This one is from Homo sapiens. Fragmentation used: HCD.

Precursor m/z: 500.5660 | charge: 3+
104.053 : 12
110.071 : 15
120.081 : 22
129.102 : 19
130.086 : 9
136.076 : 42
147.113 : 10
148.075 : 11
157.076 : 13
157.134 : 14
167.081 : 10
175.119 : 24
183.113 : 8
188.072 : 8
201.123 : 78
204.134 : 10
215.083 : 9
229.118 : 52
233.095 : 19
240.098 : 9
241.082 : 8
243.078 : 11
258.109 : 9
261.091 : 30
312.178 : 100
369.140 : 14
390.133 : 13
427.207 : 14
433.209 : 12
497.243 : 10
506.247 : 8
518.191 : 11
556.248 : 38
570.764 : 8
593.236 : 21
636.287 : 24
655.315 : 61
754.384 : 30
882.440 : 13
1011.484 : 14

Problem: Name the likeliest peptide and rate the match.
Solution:
* VEMEEQVVEDHR - 99%

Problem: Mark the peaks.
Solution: 175.119 (y1), 312.178 (y2), 427.207 (y3), 556.248 (y4), 655.315 (y5), 754.384 (y6), 882.440 (y7), 1011.484 (y8), 506.247 (y8++), 570.764 (y9++), 636.287 (y10++), 229.118 (b2), 433.209 (y7-NH3++), 497.243 (y8-H2O++), 201.123 (a2), 233.095 (internal-EM-CO), 240.098 (internal-EQ-H2O), 243.078 (internal-EM-H2O), 258.109 (internal-EQ), 261.091 (internal-EM), 390.133 (internal-EME), 518.191 (internal-MEEQ), 104.053 (imm M), 110.071 (imm H)